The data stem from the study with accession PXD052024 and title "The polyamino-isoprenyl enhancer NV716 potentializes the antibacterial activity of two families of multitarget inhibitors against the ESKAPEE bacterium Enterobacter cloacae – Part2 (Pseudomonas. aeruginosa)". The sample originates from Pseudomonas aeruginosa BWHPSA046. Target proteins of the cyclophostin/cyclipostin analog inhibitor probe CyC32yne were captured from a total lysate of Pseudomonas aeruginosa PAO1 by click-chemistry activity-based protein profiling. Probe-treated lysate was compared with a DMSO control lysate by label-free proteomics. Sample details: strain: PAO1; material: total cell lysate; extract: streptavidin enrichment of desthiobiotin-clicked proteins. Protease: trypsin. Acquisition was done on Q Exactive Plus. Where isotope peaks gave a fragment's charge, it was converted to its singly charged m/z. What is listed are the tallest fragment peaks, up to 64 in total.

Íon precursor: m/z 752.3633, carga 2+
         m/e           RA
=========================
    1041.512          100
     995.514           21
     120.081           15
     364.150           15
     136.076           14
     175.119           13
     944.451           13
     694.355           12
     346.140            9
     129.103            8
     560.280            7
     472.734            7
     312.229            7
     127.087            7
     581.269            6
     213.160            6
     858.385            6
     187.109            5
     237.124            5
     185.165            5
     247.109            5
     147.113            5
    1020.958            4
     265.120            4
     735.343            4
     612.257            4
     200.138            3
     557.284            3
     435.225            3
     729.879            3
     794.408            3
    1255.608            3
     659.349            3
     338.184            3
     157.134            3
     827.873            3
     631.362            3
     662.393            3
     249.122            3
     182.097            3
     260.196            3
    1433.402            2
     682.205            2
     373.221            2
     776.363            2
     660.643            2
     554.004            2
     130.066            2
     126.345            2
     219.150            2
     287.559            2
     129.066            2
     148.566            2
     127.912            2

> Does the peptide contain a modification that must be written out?
Modifications to report: none.

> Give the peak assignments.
{"175.119": "y1+ +R", "776.363": "y6+", "944.451": "y8+ +PA", "472.734": "y8++", "1041.512": "y9+ +P", "1255.608": "y11+ +DV", "249.122": "b2+ +FT", "364.150": "b3+ +D", "560.280": "b5+ +VP", "346.140": "b3-H2O+", "120.081": "immonium F"}

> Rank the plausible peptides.
#1 FTDVPPAENPNFR, 0.99

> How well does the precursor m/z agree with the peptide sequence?
The theoretical value, m/z 752.3650, yields a relative error of -2.2 ppm.